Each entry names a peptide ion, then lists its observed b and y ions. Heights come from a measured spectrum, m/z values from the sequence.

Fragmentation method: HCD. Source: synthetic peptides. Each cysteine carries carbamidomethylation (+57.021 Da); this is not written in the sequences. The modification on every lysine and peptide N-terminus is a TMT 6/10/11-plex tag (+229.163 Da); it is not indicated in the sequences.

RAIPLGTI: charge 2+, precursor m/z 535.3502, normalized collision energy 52
132.102	710	y1
233.150	263	y2
334.226	881	b4++
386.271	999	b1
390.768	118	b5++
419.279	79	b6++
457.308	697	b2
570.393	395	b3
667.445	92	b4

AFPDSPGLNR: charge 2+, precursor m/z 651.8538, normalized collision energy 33
175.119	190	y1
289.162	10	y2
301.207	450	b1
448.276	420	b2
459.267	20	y4
501.754	10	y9++
556.320	110	y5
660.355	999	b4
747.387	240	b5
758.379	40	y7
855.432	430	y8
901.462	160	b7
1002.500	230	y9
1014.546	80	b8

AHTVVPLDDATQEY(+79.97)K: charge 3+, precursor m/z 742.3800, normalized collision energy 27
270.161	50	b3++
319.695	140	b4++
369.229	210	b5++
374.678	40	y3++
376.276	170	y1
417.755	60	b6++
438.266	30	b2
438.707	270	y4++
474.297	50	b7++
489.231	320	y5++
524.749	50	y6++
531.811	100	b8++
539.314	50	b3
582.263	20	y7++
589.324	270	b9++
619.305	360	y2
624.843	350	b10++
638.382	250	b4
639.776	20	y8++
675.367	180	b11++
737.451	999	b5
739.396	100	b12++
744.845	559	y10++
748.348	320	y3
794.379	50	y11++
803.917	130	b13++
876.407	50	y4
925.432	30	b14++
947.588	40	b7
977.454	150	y5
1048.491	30	y6
1062.615	40	b8
1163.518	30	y7
1177.641	50	b9
1248.679	80	b10
1278.545	30	y8
1349.726	60	b11
1391.629	10	y9
1488.682	50	y10

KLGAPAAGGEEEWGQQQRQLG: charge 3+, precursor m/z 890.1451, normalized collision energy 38
159.095	280	imm W
189.123	20	y2
294.218	150	b1++
317.182	20	y3
350.760	160	b2++
379.270	669	b3++
414.789	999	b4++
463.315	290	b5++
473.283	160	y4
498.834	859	b6++
534.352	420	b7++
562.863	270	b8++
587.428	290	b1
591.374	300	b9++
601.342	140	y5
655.895	420	b10++
700.512	140	b2
720.417	350	b11++
729.400	150	y6
757.534	280	b3
784.938	280	b12++
828.571	430	b4
857.459	80	y7
877.978	20	b13++
906.488	40	b14++
914.480	490	y8
996.661	100	b6
1067.698	60	b7
1100.560	310	y9
1124.719	40	b8
1181.741	30	b9
1229.602	130	y10
1310.783	20	b10
1358.645	80	y11
1439.826	20	b11
1487.687	20	y12
1544.709	40	y13
1568.868	10	b12
1601.730	70	y14
1672.767	40	y15
1840.857	20	y17

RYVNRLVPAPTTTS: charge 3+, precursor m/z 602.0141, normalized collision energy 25
106.050	119	y1
207.098	489	y2
308.145	109	y3
506.246	141	y5
565.853	206	b7++
649.898	467	b9++
674.336	65	y7
748.949	640	b11++
799.472	999	b12++
849.996	206	b13++

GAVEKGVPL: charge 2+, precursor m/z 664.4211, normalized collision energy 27
229.155	90	y2
358.229	10	b2
472.302	20	b5++
500.813	30	b6++
550.347	999	b7++
586.340	20	b4
598.874	20	b8++
1099.688	30	b7

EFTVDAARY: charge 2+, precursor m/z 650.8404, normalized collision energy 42
182.081	140	y1
338.182	70	y2
359.213	480	b1
409.219	60	y3
480.257	729	y4
506.281	270	b2
607.329	549	b3
706.397	160	b4
795.400	70	y7
821.424	999	b5
892.461	230	b6
942.468	180	y8
963.498	150	b7

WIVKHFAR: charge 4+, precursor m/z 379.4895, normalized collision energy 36
175.119	999	y1
246.156	310	y2
265.645	180	y4++
296.519	30	y5+++
393.224	749	y3
416.250	949	b1
444.274	320	y5++
493.334	490	b4++
529.334	699	b2
530.283	270	y4
550.351	80	y7++
628.402	150	b3

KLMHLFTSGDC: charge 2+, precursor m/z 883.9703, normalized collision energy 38
179.048	349	y1
294.075	139	y2
351.097	70	y3
438.129	93	y4
539.177	23	y5
541.351	999	b5++
587.428	349	b1
614.886	349	b6++
665.409	93	b7++
700.512	232	b2
708.926	23	b8++
737.436	23	b9++
794.950	139	b10++
831.553	349	b3
936.388	23	y8
968.612	209	b4
1081.696	46	b5

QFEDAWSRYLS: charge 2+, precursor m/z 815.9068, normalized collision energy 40
219.134	40	y2
358.229	639	b1
382.197	20	y3
505.297	170	b2
538.298	90	y4
625.312	310	b8++
634.340	180	b3
706.843	50	b9++
749.367	999	b4
763.385	40	b10++
811.410	60	y6
820.404	629	b5
882.447	639	y7
997.474	100	y8
1006.483	110	b6
1093.515	70	b7
1126.516	40	y9
1273.585	110	y10

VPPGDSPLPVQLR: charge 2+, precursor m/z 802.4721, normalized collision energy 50
175.119	999	y1
288.203	200	y2
329.239	649	b1
416.262	160	y3
426.291	30	b2
515.330	80	y4
580.366	40	b4
612.383	509	y5
695.393	130	b5
725.467	90	y6
782.425	70	b6
822.520	280	y7
909.552	430	y8
992.561	20	b8
1024.579	30	y9
1081.600	60	y10
1178.653	30	y11

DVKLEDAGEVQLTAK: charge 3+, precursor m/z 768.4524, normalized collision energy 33
274.684	10	y3++
345.197	120	b1
376.276	280	y1
401.265	80	b3++
444.266	40	b2
447.313	330	y2
457.807	60	b4++
522.329	160	b5++
548.361	569	y3
579.842	899	b6++
615.361	140	b7++
643.871	180	b8++
661.445	360	y4
708.393	999	b9++
757.927	450	b10++
789.503	230	y5
801.523	30	b3
821.956	539	b11++
878.498	120	b12++
888.572	110	y6
914.608	10	b4
929.022	40	b13++
930.546	20	y13++
964.541	10	b14++
980.080	30	y14++
1017.614	20	y7
1043.650	20	b5
1074.636	220	y8
1145.673	110	y9
1158.677	50	b6
1229.714	20	b7
1260.700	40	y10
1286.736	20	b8
1389.742	20	y11
1415.778	50	b9
1502.826	10	y12
1514.847	30	b10
1642.905	10	b11

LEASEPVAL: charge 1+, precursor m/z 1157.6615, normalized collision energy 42
132.102	10	y1
203.139	20	y2
343.254	529	b1
472.297	999	b2
543.334	480	b3
630.366	360	b4
759.409	130	b5
856.461	60	b6

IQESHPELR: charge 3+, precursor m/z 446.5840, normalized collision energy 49
175.119	769	y1
257.653	40	y4++
288.203	979	y2
343.254	999	b1
417.246	210	y3
471.313	839	b2
514.298	509	y4
600.355	410	b3
651.357	30	y5
687.387	90	b4
738.389	20	y6